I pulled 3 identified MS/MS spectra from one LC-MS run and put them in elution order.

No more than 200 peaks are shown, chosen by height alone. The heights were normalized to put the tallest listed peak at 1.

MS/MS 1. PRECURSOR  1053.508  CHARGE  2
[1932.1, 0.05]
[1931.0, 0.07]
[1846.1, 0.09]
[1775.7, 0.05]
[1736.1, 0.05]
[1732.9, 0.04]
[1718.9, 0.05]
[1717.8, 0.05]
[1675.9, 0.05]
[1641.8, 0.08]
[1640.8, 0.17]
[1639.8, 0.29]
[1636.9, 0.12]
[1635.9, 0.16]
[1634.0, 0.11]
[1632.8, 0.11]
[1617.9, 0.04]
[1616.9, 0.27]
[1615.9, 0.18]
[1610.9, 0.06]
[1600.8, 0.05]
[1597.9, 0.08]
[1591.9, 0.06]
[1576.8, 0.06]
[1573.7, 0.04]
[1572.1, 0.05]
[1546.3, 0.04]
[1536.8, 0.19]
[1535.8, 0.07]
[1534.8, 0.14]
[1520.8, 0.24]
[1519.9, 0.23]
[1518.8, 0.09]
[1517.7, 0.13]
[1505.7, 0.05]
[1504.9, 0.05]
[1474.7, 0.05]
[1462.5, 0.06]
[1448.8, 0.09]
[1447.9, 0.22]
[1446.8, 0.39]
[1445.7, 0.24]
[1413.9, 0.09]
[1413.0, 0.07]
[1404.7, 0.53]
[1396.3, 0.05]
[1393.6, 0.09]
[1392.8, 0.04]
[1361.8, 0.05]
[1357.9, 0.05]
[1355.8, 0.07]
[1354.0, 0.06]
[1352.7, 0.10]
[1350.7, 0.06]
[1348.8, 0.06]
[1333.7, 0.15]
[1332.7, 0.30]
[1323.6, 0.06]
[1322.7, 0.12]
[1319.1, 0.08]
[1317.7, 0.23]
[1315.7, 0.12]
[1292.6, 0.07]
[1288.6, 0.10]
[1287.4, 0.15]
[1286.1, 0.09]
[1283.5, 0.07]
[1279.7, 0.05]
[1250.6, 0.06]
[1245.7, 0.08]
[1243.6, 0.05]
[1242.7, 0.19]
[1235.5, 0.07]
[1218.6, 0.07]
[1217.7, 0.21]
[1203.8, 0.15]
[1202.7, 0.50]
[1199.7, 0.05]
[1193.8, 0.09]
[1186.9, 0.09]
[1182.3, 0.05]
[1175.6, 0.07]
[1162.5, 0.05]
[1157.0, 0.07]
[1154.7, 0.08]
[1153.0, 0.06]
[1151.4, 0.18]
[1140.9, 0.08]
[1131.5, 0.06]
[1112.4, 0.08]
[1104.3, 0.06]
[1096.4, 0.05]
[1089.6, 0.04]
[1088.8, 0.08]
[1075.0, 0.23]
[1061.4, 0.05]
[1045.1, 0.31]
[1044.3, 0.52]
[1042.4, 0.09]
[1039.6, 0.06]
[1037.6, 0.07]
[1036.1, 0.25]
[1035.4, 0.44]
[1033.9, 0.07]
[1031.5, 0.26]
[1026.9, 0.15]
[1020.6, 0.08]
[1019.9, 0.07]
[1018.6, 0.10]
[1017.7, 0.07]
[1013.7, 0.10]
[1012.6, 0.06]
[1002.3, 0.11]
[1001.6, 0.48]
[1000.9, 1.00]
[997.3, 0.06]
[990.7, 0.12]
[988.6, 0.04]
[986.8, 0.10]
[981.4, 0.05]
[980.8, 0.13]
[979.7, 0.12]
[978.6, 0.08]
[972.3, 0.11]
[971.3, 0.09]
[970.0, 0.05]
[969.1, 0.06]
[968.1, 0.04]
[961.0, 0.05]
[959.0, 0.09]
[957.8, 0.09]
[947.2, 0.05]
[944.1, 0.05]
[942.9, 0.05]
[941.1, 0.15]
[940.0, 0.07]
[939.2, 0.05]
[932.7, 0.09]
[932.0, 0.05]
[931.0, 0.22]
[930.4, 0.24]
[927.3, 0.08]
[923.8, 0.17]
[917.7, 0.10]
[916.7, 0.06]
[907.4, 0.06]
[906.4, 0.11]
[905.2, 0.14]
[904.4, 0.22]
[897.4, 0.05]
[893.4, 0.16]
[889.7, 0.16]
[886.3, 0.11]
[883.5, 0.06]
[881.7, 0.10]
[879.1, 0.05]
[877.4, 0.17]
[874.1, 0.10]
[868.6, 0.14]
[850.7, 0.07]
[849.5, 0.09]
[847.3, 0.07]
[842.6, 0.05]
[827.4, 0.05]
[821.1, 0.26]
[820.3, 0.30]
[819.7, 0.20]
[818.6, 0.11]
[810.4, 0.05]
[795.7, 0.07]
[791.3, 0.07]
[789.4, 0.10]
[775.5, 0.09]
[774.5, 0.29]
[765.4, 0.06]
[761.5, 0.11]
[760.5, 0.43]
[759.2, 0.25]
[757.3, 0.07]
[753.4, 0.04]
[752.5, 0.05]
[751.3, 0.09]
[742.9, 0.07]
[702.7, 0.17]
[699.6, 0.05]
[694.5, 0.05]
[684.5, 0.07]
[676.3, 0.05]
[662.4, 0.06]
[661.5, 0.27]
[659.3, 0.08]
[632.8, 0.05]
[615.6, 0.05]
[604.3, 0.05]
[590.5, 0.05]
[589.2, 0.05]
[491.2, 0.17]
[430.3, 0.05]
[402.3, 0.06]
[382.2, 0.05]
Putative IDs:
  MDKVDISDNAQDLGITENK, 0.99
Calculated mass: 2104.9947 Da | Backbone bonds with an ion: 11 of 18
What each peak is: y4 = 491.2, b5 = 589.2, y6 = 661.5, y6 iso1 = 662.4, b6-H2O = 684.5, y7 = 774.5, y7 iso1 = 775.5, b7 = 789.4, b8 = 904.4, b8 iso1 = 905.2, b9-NH3 = 1001.6, b9 = 1018.6, parent-H2O++ = 1044.3, y10 = 1088.8, b10 = 1089.6, y11 = 1202.7, y11 iso1 = 1203.8, b11 = 1217.7, b11 iso1 = 1218.6, b12-NH3 = 1315.7, y12 = 1317.7, b12 = 1332.7, b12 iso1 = 1333.7, y13 = 1404.7, b13 = 1445.7, a14 = 1474.7, y14 = 1517.7, y14 iso1 = 1518.8, b15-H2O = 1597.9, b15 = 1615.9, y15 = 1632.8

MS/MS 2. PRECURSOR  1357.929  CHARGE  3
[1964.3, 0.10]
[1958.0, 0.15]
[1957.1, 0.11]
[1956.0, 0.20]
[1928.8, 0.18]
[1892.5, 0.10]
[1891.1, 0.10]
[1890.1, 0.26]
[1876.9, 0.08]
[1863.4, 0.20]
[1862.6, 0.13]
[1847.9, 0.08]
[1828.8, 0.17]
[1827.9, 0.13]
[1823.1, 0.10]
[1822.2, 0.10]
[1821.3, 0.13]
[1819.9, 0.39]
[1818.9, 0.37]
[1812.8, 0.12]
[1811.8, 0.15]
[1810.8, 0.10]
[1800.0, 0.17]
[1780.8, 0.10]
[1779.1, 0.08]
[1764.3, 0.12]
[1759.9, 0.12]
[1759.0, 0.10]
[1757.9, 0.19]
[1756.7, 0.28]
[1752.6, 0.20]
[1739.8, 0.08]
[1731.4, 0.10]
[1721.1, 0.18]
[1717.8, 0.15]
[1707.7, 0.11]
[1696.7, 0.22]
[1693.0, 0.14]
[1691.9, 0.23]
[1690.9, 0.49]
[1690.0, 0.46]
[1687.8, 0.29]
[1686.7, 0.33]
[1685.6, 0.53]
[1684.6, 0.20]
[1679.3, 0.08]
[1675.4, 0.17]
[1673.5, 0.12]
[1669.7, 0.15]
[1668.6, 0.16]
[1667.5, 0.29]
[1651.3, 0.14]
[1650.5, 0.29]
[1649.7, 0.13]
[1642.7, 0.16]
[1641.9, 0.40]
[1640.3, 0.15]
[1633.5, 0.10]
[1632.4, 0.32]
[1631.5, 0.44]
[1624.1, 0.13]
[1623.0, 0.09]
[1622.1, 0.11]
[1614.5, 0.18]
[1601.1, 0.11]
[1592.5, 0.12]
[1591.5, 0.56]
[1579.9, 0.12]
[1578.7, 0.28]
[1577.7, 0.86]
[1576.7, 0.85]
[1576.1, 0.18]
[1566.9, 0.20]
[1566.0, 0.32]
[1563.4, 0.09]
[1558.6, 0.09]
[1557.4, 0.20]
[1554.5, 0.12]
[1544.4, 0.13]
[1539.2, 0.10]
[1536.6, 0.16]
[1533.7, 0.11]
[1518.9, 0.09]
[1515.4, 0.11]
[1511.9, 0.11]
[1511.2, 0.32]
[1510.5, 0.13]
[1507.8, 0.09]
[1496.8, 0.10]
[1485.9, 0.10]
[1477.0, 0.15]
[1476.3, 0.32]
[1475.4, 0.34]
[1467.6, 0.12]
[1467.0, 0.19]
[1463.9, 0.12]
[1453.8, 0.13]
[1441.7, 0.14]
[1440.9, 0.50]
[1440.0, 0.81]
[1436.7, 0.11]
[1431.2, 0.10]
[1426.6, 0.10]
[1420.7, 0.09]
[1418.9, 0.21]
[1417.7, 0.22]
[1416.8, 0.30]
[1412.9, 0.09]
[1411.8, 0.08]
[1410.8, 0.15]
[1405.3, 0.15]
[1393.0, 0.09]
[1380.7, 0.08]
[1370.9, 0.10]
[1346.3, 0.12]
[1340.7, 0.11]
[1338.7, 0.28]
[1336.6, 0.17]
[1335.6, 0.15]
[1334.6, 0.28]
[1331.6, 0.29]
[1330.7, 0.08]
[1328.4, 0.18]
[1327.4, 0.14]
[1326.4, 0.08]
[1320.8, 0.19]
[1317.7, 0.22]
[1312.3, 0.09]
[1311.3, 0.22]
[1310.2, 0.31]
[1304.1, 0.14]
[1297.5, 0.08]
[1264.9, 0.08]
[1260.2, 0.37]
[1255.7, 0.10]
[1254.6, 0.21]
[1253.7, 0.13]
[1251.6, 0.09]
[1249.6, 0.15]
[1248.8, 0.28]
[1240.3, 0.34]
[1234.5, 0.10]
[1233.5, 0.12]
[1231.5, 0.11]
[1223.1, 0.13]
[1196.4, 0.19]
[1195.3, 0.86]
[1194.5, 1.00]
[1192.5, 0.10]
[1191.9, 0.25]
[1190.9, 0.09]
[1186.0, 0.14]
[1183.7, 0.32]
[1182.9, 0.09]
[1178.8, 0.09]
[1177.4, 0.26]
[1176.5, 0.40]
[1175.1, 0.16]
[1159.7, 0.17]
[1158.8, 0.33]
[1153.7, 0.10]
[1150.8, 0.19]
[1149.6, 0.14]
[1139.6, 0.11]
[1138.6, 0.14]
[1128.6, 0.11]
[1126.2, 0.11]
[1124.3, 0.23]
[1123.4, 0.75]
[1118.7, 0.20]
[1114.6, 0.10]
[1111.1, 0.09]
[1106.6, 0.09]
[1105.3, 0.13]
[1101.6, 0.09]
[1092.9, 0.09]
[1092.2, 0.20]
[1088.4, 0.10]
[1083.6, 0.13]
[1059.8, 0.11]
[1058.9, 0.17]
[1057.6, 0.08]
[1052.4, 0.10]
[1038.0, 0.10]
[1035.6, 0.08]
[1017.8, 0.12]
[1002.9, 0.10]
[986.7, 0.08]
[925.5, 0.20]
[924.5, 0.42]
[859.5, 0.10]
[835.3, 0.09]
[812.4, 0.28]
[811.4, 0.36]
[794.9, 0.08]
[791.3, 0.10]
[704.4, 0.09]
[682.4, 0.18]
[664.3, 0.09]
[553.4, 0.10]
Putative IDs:
  AC(+57.02)EASNASTC(+57.02)AAGTTTMAAQNLAELC(+57.02)YDTLIEEGFMAK, 0.90
Calculated mass: 4070.7676 Da | Backbone bonds with an ion: 21 of 37
What each peak is: y5 = 553.4, y6-H2O = 664.3, y6 = 682.4, b7 = 704.4, b8 = 791.3, y7 = 811.4, y8 = 924.5, y8 iso1 = 925.5, b21++ = 1035.6, b10 = 1052.4, b22++ = 1092.2, b11 or y19++ = 1123.4, y10 = 1138.6, y10 iso1 = 1139.6, y20++ = 1158.8, b12-H2O = 1176.5, b12 = 1194.5, b12 iso1 = 1195.3, b13-H2O = 1233.5, b13-H2O iso1 = 1234.5, b25++ = 1248.8, y11 = 1253.7, y23++ = 1310.2, y12 = 1416.8, y12 iso1 = 1417.7, y26++ = 1440.0, b28++ = 1467.6, y27++ = 1475.4, b16-H2O = 1536.6, b30-H2O++ = 1566.0, y13 = 1576.7, y13 iso1 = 1577.7, b31++ = 1631.5, b17 = 1685.6, b17 iso1 = 1686.7, y14 = 1690.0, y14 iso1 = 1690.9, b18 = 1756.7, b18 iso1 = 1757.9, y15 = 1818.9, y15 iso1 = 1819.9, b19 = 1827.9, b19 iso1 = 1828.8

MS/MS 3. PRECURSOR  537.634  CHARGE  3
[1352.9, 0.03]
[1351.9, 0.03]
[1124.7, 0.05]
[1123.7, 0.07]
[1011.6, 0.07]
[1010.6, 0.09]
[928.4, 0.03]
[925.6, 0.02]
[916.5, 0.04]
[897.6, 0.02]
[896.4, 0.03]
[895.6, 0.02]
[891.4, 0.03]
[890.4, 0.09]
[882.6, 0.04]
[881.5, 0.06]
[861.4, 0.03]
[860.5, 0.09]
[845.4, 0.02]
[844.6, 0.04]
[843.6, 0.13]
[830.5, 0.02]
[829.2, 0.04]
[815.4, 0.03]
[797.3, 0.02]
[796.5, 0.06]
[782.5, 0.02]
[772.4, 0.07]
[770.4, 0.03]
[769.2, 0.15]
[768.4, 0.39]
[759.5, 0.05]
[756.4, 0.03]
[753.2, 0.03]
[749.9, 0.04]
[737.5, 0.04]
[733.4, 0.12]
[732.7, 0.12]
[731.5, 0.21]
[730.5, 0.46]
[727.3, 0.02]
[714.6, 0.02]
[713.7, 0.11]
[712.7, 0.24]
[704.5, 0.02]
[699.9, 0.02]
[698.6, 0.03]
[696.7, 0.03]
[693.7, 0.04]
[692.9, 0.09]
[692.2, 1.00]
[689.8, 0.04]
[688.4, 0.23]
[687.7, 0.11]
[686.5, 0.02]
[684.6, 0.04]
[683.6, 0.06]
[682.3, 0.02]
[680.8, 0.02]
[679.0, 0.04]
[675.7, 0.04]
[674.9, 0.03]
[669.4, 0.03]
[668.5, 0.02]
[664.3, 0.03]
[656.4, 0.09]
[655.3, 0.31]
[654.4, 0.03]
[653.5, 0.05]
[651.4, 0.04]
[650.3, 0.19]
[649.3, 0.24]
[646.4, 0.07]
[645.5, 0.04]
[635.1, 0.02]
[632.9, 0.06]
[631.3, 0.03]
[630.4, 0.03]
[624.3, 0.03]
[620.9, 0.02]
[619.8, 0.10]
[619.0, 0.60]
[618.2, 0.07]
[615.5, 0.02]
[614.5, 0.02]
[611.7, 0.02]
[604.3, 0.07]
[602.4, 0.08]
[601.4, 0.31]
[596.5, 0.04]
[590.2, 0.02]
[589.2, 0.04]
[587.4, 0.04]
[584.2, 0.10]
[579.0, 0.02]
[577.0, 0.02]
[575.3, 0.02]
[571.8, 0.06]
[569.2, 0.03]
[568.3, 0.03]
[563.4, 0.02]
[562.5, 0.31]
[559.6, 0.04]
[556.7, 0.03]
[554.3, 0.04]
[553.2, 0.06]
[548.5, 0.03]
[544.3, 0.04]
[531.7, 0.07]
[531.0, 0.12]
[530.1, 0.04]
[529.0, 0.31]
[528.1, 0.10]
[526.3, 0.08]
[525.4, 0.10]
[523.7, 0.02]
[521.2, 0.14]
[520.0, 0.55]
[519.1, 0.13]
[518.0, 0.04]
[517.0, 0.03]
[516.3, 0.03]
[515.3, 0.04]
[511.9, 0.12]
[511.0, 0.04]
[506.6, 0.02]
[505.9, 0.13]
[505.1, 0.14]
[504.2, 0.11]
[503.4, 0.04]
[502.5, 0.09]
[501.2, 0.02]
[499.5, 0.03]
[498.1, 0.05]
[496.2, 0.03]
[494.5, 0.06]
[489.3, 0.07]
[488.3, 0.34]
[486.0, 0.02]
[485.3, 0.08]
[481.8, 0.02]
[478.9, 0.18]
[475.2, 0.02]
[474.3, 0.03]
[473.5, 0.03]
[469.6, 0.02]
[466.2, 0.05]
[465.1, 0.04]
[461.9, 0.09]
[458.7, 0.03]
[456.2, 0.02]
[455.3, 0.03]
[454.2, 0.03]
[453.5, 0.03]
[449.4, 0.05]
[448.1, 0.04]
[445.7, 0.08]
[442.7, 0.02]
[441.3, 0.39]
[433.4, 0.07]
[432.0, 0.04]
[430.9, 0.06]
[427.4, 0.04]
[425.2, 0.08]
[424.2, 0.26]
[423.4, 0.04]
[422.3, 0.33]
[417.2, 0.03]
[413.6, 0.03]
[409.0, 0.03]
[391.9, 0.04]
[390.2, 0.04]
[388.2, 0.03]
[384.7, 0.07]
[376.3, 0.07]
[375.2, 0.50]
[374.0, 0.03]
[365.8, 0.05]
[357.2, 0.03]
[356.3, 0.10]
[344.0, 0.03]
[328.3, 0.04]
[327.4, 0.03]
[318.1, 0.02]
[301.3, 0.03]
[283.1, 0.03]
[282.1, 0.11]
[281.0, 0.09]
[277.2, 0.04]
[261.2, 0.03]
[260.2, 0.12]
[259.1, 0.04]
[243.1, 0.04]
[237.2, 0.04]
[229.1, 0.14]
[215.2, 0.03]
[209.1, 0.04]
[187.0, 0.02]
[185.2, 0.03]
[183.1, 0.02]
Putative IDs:
  LDPEAEILEILDIK, 0.99
Calculated mass: 1609.8815 Da | Backbone bonds with an ion: 8 of 13
What each peak is: b2 = 229.1, y2 = 260.2, y3 = 375.2, y3 iso1 = 376.3, y7++ = 422.3, b8++ = 441.3, y8++ = 478.9, y4 = 488.3, y4 iso1 = 489.3, b10++ = 562.5, y5 = 601.4, y5 iso1 = 602.4, b11++ = 619.0, b6 = 655.3, b6 iso1 = 656.4, y12++ = 692.2, y6 = 730.5, y6 iso1 = 731.5, b7 = 768.4, b7 iso1 = 769.2, y7 = 843.6, y7 iso1 = 844.6, b8 = 881.5, b8 iso1 = 882.6, b9 = 1010.6, b9 iso1 = 1011.6

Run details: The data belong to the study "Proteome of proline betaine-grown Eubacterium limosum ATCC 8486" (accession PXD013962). organism=Eubacterium limosum. Experimental condition: strain: ATCC 8486; material: cells; medium: defined medium with 50 mM proline betaine; treatment: growth substrate proline betaine. The peptides result from digestion with trypsin. Tandem mass spectra were obtained on Orbitrap Fusion. Fragment tolerance: 0.5 m/z.